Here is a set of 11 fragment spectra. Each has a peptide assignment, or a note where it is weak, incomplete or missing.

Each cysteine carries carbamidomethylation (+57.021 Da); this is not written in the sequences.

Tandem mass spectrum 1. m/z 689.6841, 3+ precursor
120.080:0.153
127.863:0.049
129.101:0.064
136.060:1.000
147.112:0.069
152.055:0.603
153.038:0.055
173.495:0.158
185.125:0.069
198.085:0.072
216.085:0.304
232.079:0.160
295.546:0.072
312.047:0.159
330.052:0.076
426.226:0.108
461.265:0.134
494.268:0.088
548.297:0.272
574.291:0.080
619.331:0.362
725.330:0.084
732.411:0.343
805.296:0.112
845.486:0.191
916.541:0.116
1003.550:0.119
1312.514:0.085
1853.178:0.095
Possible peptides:
1. KS[+79.9663]IDPDSIQSALLASGLGSK: strong
2. KSIDPDS[+79.9663]IQSALLASGLGSK: very weak
The site of the modification is ambiguous.
Molecular formula: C85H148N23O34P
Theoretical neutral mass: 2066.0297 Da
Species: Homo sapiens
Precursor neutral mass: 2066.030 Da
Annotated peaks for the first candidate:
m/z 129.101: y1-H2O
m/z 147.112: y1
m/z 426.226: b4-H3PO4
m/z 461.265: y5
m/z 548.297: y6
m/z 619.331: y7
m/z 725.330: b7-H3PO4
m/z 732.411: y8
m/z 805.296: b7-H2O
m/z 845.486: y9
m/z 916.541: y10
m/z 1003.550: y11

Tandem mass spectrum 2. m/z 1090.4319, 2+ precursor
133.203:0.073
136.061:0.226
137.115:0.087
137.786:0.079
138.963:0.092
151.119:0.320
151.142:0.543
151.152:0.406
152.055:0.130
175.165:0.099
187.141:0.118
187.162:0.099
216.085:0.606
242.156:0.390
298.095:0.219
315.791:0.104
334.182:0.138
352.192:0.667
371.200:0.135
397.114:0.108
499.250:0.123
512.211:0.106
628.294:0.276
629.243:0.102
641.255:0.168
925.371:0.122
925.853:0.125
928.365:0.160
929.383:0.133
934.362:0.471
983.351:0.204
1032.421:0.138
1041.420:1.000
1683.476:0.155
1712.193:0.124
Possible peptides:
1. TLHCEGTEINS[+79.9663]DDEQESK[+8.0142]: very strong
Molecular formula: C76[13C]6H131N22[15N]2O41PS
Theoretical neutral mass: 2178.8504 Da
Species: Homo sapiens
Precursor neutral mass: 2178.849 Da
Annotated peaks:
m/z 137.115: y1-H2O
m/z 187.141: a2
m/z 242.156: y2
m/z 298.095: HC internal
m/z 334.182: b3-H2O
m/z 352.192: b3
m/z 371.200: y3
m/z 499.250: y4
m/z 512.211: b4
m/z 628.294: y5
m/z 641.255: b5
m/z 928.365: b8
m/z 929.383: b8 iso1
m/z 934.362: y16-H3PO4(2+)
m/z 983.351: y16(2+)
m/z 1041.420: precursor-H3PO4(2+)

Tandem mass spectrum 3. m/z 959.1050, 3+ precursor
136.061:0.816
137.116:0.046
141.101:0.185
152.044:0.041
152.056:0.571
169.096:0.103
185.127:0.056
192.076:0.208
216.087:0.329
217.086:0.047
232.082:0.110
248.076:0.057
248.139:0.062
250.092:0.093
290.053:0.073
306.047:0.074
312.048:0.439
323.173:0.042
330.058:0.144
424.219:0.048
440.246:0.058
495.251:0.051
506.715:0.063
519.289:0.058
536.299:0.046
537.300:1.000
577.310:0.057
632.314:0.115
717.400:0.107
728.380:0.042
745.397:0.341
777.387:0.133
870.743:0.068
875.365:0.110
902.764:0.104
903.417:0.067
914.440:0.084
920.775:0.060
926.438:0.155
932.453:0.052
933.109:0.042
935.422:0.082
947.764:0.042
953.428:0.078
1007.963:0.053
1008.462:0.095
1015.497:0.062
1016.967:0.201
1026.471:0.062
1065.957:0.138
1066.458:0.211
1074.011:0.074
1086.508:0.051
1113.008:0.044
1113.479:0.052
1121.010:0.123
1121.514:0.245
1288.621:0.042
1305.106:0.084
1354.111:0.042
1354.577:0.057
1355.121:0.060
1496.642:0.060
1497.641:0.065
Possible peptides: unknown
Precursor neutral mass: 2874.293 Da

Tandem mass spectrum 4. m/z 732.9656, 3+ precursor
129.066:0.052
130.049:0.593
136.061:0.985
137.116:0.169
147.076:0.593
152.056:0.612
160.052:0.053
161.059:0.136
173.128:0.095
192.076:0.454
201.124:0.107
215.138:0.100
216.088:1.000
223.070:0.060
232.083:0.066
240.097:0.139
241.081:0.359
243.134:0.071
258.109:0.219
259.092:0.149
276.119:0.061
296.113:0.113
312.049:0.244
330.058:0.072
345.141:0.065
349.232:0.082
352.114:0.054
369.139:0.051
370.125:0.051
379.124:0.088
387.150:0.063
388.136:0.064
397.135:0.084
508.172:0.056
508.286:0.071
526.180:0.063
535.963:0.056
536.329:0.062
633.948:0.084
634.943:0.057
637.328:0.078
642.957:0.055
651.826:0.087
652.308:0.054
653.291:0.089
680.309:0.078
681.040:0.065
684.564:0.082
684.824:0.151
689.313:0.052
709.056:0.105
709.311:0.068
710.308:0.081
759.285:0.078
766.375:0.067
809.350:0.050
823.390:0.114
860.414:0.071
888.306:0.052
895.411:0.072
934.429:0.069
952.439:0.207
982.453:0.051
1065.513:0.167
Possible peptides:
1. LEK[+8.0142]EEEEGIS[+79.9663]QESSEEEQ: weak
2. LEK[+8.0142]EEEEGISQES[+79.9663]SEEEQ: very weak
3. LEK[+8.0142]EEEEGISQESS[+79.9663]EEEQ: very weak
The site of the modification is ambiguous.
Species: Homo sapiens
Precursor neutral mass: 2195.875 Da
Annotated peaks for the first candidate:
m/z 129.066: y1-H2O
m/z 130.049: y1-NH3
m/z 147.076: y1
m/z 215.138: a2
m/z 243.134: b2
m/z 258.109: y2-H2O
m/z 259.092: y2-NH3
m/z 276.119: y2
m/z 345.141: QES internal
m/z 387.150: y3-H2O
m/z 388.136: y3-NH3
m/z 508.286: b4
m/z 637.328: b5
m/z 766.375: b6
m/z 895.411: b7
m/z 934.429: b8-H2O
m/z 952.439: b8
m/z 1065.513: b9

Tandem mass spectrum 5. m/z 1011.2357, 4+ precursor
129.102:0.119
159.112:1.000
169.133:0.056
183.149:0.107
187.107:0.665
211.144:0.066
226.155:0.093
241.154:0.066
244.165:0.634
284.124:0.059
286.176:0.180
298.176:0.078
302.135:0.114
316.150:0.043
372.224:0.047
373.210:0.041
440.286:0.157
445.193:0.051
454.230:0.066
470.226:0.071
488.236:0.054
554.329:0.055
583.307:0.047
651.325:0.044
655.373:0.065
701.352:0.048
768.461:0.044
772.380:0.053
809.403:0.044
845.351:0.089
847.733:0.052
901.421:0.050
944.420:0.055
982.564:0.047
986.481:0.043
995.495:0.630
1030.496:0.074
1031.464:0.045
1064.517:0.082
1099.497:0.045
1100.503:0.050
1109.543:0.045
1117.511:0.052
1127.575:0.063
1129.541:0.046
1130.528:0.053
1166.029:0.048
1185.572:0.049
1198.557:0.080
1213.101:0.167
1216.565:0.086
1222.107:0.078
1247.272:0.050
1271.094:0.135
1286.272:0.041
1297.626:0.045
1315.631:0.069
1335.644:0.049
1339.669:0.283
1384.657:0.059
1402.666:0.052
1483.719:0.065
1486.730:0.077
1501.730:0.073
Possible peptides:
1. SVVSDLEADDVKGSVPLSSS[+79.9663]PPATHFPDETEITNPVPK: moderate
2. SVVSDLEADDVKGSVPLS[+79.9663]SSPPATHFPDETEITNPVPK: very weak
3. SVVSDLEADDVKGSVPLSS[+79.9663]SPPATHFPDETEITNPVPK: very weak
The site of the modification is ambiguous.
Species: Homo sapiens
Precursor neutral mass: 4040.914 Da
Annotated peaks for the first candidate:
m/z 129.102: y1-H2O
m/z 159.112: a2
m/z 183.149: PL-CO internal
m/z 187.107: b2
m/z 211.144: PL internal
m/z 226.155: y2-H2O
m/z 244.165: y2
m/z 284.124: VSD-H2O internal
m/z 286.176: b3
m/z 298.176: PLS internal
m/z 302.135: VSD internal
m/z 316.150: SDL internal
m/z 372.224: VKGS internal
m/z 373.210: b4
m/z 440.286: y4
m/z 445.193: SDLE internal
m/z 470.226: b5-H2O
m/z 488.236: b5
m/z 554.329: y5
m/z 583.307: b6-H2O
m/z 651.325: PPATHF internal
m/z 655.373: y6
m/z 768.461: y7
m/z 847.733: y23(3+)
m/z 986.481: y18-H2O(2+)
m/z 995.495: y18(2+)
m/z 1031.464: b10
m/z 1130.528: b11
m/z 1166.029: y21(2+)
m/z 1185.572: y33(3+)
m/z 1222.107: y23-H3PO4(2+)
m/z 1271.094: y23(2+)
m/z 1297.626: b13-H2O
m/z 1315.631: b13
m/z 1339.669: y12
m/z 1384.657: b14-H2O
m/z 1402.666: b14
m/z 1483.719: b15-H2O
m/z 1486.730: y13
m/z 1501.730: b15

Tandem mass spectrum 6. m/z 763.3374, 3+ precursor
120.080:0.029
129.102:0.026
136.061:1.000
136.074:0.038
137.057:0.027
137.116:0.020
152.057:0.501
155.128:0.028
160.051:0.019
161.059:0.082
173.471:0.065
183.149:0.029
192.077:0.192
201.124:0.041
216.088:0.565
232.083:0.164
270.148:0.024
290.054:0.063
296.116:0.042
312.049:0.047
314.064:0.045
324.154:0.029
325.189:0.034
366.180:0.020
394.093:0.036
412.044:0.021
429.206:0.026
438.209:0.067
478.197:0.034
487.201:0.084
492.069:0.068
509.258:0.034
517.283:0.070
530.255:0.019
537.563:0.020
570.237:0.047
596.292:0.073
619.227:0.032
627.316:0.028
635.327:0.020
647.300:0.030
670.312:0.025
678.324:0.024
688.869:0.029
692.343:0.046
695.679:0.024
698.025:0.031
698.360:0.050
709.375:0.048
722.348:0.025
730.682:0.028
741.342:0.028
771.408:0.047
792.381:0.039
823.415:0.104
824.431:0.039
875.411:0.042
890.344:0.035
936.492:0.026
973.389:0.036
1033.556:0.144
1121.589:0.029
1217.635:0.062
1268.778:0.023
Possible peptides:
1. LDHS[+79.9663]RSNT[+79.9663]PSPLNLSSTSSK: weak
2. LDHSRS[+79.9663]NT[+79.9663]PSPLNLSSTSSK: very weak
The site of the modification is ambiguous.
Species: Homo sapiens
Precursor neutral mass: 2286.990 Da
Annotated peaks for the first candidate:
m/z 129.102: y1-H2O
m/z 201.124: a2
m/z 325.189: PLN internal
m/z 366.180: b3
m/z 487.201: b8-H3PO4(2+)
m/z 509.258: y5
m/z 517.283: y10(2+)
m/z 596.292: y6
m/z 619.227: b10-H2O(2+)
m/z 678.324: b6-H3PO4
m/z 692.343: y7-NH3
m/z 709.375: y7
m/z 730.682: precursor-H3PO4(3+)
m/z 741.342: b13-H3PO4(2+)
m/z 792.381: b7-H3PO4
m/z 823.415: y8
m/z 824.431: y8 iso1
m/z 890.344: b7
m/z 936.492: y9
m/z 973.389: b8-H3PO4
m/z 1033.556: y10
m/z 1217.635: y12

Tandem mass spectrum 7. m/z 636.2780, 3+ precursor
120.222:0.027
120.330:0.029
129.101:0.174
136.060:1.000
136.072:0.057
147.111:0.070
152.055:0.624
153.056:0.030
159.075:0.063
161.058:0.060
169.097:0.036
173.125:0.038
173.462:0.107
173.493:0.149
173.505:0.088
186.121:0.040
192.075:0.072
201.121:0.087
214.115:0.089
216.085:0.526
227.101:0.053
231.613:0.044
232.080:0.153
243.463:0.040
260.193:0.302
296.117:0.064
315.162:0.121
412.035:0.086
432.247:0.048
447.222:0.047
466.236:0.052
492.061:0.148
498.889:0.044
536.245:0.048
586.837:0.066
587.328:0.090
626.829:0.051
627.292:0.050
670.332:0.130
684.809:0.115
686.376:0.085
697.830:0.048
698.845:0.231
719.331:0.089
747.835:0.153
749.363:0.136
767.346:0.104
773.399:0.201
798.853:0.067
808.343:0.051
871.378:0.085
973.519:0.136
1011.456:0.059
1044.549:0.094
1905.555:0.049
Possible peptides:
1. GGVTGS[+79.9663]PEASISGS[+79.9663]KGDLK: moderate
2. GGVTGS[+79.9663]PEASIS[+79.9663]GSKGDLK: very weak
The site of the modification is ambiguous.
Species: Homo sapiens
Precursor neutral mass: 1905.812 Da
Annotated peaks for the first candidate:
m/z 129.101: y1-H2O
m/z 147.111: y1
m/z 186.121: a3
m/z 214.115: b3
m/z 260.193: y2
m/z 315.162: b4
m/z 432.247: y4
m/z 536.245: y10(2+)
m/z 627.292: y12-H2O(2+)
m/z 684.809: y13(2+)
m/z 686.376: y7-H3PO4
m/z 719.331: y14-H3PO4(2+)
m/z 747.835: y15-H3PO4(2+)
m/z 773.399: y8-H3PO4
m/z 871.378: y8
m/z 973.519: y10-H3PO4
m/z 1044.549: y11-H3PO4

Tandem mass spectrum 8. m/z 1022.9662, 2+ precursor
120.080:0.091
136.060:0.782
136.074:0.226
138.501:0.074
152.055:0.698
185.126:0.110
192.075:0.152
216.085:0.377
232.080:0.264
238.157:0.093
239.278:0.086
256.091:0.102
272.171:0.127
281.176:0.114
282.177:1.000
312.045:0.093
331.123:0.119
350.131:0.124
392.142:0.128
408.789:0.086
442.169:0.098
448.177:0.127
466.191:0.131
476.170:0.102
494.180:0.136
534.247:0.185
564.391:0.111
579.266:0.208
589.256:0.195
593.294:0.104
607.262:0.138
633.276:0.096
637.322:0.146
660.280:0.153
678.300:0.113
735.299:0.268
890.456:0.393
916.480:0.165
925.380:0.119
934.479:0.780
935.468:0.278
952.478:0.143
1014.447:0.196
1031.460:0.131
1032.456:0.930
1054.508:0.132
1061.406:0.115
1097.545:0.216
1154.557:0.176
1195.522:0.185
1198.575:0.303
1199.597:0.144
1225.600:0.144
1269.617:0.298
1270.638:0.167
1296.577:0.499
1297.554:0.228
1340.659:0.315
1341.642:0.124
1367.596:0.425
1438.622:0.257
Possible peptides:
1. GSEGYLAATYPTVGQTS[+79.9663]PR[+10.0083]: very strong
Molecular formula: C79[13C]6H132N19[15N]4O33P
Theoretical neutral mass: 2043.9178 Da
Species: Homo sapiens
Precursor neutral mass: 2043.918 Da
Annotated peaks:
m/z 136.074: immonium Y
m/z 185.126: y1
m/z 256.091: b3-H2O
m/z 282.177: y2
m/z 331.123: b4
m/z 350.131: EGY internal
m/z 466.191: a5
m/z 476.170: b5-H2O
m/z 494.180: b5
m/z 579.266: a6
m/z 589.256: b6-H2O
m/z 607.262: b6
m/z 637.322: y6-H3PO4
m/z 660.280: b7-H2O
m/z 678.300: b7
m/z 735.299: y6
m/z 934.479: y9-H3PO4
m/z 935.468: y9-H3PO4 iso1
m/z 1014.447: precursor-NH3(2+)
m/z 1032.456: y9
m/z 1097.545: y10-H3PO4
m/z 1195.522: y10
m/z 1198.575: y11-H3PO4
m/z 1199.597: y11-H3PO4 iso1
m/z 1269.617: y12-H3PO4
m/z 1270.638: y12-H3PO4 iso1
m/z 1296.577: y11
m/z 1340.659: y13-H3PO4
m/z 1341.642: y13-H3PO4 iso1
m/z 1367.596: b14
m/z 1438.622: y13

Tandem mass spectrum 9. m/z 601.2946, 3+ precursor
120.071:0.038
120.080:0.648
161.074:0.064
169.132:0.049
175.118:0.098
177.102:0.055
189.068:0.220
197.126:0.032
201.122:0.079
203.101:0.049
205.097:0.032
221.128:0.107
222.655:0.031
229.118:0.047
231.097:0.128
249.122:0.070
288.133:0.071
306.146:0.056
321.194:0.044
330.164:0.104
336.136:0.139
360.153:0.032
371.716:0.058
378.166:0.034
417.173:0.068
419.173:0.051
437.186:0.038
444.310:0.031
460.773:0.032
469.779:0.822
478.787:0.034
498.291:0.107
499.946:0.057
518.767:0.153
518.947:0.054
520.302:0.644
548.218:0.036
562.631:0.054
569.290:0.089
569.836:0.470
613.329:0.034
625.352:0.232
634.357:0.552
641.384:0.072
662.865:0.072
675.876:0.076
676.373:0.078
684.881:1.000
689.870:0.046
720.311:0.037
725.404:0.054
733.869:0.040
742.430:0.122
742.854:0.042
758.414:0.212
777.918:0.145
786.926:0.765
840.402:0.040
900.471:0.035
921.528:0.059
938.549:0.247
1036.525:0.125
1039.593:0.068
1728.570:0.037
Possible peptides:
1. MGFTEVTPVTGAS[+79.9663]LRR: very strong
Molecular formula: C74H125N22O26PS
Theoretical neutral mass: 1800.8594 Da
Species: Homo sapiens
Precursor neutral mass: 1800.862 Da
Annotated peaks:
m/z 120.080: immonium F
m/z 161.074: a2
m/z 169.132: PV-CO internal
m/z 175.118: y1
m/z 177.102: GF-CO internal
m/z 189.068: b2
m/z 197.126: PV internal
m/z 201.122: VT internal
m/z 203.101: TE-CO internal
m/z 205.097: GF internal
m/z 221.128: FT-CO internal
m/z 222.655: y3(2+)
m/z 229.118: EV internal
m/z 231.097: TE internal
m/z 249.122: FT internal
m/z 288.133: GFT-H2O internal
m/z 306.146: GFT internal
m/z 321.194: y6-H3PO4(2+)
m/z 330.164: TEV internal
m/z 336.136: b3
m/z 360.153: FTE-H2O internal
m/z 371.716: y7-H3PO4(2+)
m/z 378.166: FTE internal
m/z 419.173: b4-H2O
m/z 437.186: b4
m/z 469.779: y9-H3PO4(2+)
m/z 518.767: y9(2+)
m/z 520.302: y10-H3PO4(2+)
m/z 548.218: b5-H2O
m/z 569.290: y10(2+)
m/z 569.836: y11-H3PO4(2+)
m/z 634.357: y12-H3PO4(2+)
m/z 641.384: y6-H3PO4
m/z 684.881: y13-H3PO4(2+)
m/z 733.869: y13(2+)
m/z 742.430: y7-H3PO4
m/z 758.414: y14-H3PO4(2+)
m/z 786.926: y15-H3PO4(2+)
m/z 840.402: y7
m/z 938.549: y9-H3PO4
m/z 1036.525: y9
m/z 1039.593: y10-H3PO4

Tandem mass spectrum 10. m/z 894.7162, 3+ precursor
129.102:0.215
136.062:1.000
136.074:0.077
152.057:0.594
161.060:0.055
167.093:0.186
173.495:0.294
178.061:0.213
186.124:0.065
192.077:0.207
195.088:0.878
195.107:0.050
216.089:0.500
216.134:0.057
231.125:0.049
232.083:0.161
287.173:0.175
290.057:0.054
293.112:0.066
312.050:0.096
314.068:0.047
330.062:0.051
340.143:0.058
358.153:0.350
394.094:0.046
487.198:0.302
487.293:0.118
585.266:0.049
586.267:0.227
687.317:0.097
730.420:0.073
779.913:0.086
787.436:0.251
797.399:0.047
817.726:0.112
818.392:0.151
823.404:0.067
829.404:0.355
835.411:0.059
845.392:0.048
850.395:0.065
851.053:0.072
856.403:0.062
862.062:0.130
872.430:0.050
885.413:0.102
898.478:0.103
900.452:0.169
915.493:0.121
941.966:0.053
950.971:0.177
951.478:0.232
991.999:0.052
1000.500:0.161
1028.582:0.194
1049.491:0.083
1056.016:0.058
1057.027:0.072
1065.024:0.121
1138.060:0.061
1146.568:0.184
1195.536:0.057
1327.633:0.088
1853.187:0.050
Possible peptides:
1. GHYEVTGS[+79.9663]DDETGKLQGSGVSLAS[+79.9663]K: moderate
2. GHYEVTGS[+79.9663]DDETGKLQGSGVS[+79.9663]LASK: very weak
3. GHYEVT[+79.9663]GSDDETGKLQGSGVSLAS[+79.9663]K: very weak
4. GHYEVTGSDDET[+79.9663]GKLQGSGVSLAS[+79.9663]K: very weak
The site of the modification is ambiguous.
Species: Homo sapiens
Precursor neutral mass: 2681.127 Da
Annotated peaks for the first candidate:
m/z 129.102: y1-H2O
m/z 136.074: immonium Y
m/z 167.093: a2
m/z 195.088: b2
m/z 216.134: y2-H3PO4
m/z 287.173: y3-H3PO4
m/z 340.143: b3-H2O
m/z 358.153: b3
m/z 487.198: b4
m/z 487.293: y5-H3PO4
m/z 585.266: y5
m/z 586.267: b5
m/z 687.317: b6
m/z 730.420: y8-H3PO4
m/z 779.913: y16-H3PO4(2+)
m/z 787.436: y9-H3PO4
m/z 850.395: b16-H3PO4(2+)
m/z 862.062: precursor-H3PO4(3+)
m/z 885.413: y9
m/z 915.493: y10-H3PO4
m/z 1028.582: y11-H3PO4
m/z 1049.491: y21-H3PO4(2+)
m/z 1195.536: y23-H3PO4(2+)

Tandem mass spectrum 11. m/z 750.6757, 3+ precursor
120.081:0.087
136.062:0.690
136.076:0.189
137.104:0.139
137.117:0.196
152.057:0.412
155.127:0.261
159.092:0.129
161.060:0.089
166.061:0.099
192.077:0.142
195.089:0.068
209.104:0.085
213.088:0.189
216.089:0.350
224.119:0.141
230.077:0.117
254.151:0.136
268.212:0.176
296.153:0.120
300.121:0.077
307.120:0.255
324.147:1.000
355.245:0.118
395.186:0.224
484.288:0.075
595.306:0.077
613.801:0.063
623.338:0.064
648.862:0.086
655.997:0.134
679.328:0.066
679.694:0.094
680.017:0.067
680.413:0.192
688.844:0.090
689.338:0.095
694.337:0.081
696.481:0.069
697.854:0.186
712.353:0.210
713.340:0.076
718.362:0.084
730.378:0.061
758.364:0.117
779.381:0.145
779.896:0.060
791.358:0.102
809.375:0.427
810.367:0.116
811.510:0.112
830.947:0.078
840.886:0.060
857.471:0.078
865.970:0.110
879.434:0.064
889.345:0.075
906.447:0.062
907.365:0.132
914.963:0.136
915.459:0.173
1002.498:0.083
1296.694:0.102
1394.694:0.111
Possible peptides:
1. WHASLYPASGR[+10.0083]S[+79.9663]S[+79.9663]PVESLK[+8.0142]: weak
2. WHASLYPAS[+79.9663]GR[+10.0083]SS[+79.9663]PVESLK[+8.0142]: weak
3. WHASLYPAS[+79.9663]GR[+10.0083]S[+79.9663]SPVESLK[+8.0142]: very weak
The site of the modification is ambiguous.
Species: Homo sapiens
Precursor neutral mass: 2249.005 Da
Annotated peaks for the first candidate:
m/z 136.076: immonium Y
m/z 137.117: y1-H2O
m/z 155.127: y1
m/z 159.092: immonium W
m/z 268.212: y2
m/z 296.153: a2
m/z 324.147: b2
m/z 355.245: y3
m/z 395.186: b3
m/z 484.288: y4
m/z 595.306: b5
m/z 613.801: y11-H3PO4(2+)
m/z 680.413: y6
m/z 697.854: y13-H3PO4(2+)
m/z 730.378: a6
m/z 758.364: b6
m/z 779.381: y14-H3PO4(2+)
m/z 779.896: y14-H3PO4(2+) iso1
m/z 879.434: y16-H3PO4(2+)
m/z 914.963: y17-H3PO4(2+)
m/z 915.459: y17-H3PO4(2+) iso1
m/z 1394.694: y13-H3PO4

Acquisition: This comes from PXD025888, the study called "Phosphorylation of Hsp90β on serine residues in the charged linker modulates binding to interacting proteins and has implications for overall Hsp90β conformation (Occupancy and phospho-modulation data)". The specimen is from Homo sapiens. Measurements were performed with Orbitrap Fusion as the instrument.